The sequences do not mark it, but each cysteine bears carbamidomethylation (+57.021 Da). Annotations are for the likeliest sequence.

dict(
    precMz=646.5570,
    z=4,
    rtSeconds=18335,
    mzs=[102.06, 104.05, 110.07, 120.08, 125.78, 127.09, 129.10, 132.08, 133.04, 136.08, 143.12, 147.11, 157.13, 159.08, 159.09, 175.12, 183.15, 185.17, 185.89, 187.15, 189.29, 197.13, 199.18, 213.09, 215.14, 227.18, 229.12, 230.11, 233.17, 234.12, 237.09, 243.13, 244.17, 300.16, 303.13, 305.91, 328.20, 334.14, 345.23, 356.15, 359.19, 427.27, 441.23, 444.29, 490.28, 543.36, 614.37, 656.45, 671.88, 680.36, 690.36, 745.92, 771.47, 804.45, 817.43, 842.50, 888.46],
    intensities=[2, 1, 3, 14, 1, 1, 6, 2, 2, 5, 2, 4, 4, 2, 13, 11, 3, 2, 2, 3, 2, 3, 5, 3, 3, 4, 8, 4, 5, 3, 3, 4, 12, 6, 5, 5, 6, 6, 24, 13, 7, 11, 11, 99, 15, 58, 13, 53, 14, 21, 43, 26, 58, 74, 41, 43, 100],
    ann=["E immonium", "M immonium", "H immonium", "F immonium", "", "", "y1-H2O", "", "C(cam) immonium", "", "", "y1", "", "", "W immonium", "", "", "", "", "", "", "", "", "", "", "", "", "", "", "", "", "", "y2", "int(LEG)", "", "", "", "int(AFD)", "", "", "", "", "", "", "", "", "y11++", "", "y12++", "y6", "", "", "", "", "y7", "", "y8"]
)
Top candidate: AEEEM[+15.9949]CAWAFDILIAHLEGHPK 0.90
Modified residues: oxidation on M5 | Molecular formula: C115H171N29O35S2 | Calculated mass: 2582.1934 Da | Precursor error: +2.1 ppm | Explained intensity: 29% | Cleavages seen: 7 of 21 | From protein: DUF51 family protein (BN1205_089810, B6KFK9) | Organism: Toxoplasma gondii | Observed mass: 2582.199 Da | Order not fixed by the main ion series: A1-F10, L17-H20

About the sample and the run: The study covers Homo sapiens and Toxoplasma gondii RH. Sample conditions: strain: RH AP2XII-1 mAID / AP2XI-2 mAID; material: infected human foreskin fibroblast cells; genotype: AP2XII-1 and AP2XI-2 conditional double knockdown (auxin-inducible degron); treatment: indole-3-acetic acid (AP2 depletion); time: 48 h; medium: DMEM with 10% fetal bovine serum. The protein sample was treated with trypsin for digestion. What were the spectra measured on? Q Exactive HF.